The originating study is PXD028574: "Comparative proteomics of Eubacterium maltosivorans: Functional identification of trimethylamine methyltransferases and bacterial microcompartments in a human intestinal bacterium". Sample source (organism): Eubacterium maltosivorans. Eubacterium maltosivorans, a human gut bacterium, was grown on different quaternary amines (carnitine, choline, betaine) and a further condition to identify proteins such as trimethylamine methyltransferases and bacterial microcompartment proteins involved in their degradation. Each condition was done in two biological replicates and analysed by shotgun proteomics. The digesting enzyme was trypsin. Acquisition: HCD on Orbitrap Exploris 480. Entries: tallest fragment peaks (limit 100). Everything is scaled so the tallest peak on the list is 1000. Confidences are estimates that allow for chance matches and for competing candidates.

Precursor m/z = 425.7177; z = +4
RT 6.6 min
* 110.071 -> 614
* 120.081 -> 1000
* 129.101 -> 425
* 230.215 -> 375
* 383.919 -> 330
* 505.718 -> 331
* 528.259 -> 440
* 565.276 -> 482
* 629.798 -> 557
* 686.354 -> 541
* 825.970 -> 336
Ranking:
#1 TQVIEHDRTYPQGR [60%]
Explained peaks: 565.276 y9++, 629.798 y10++, 686.354 y11++, 110.071 imm(H)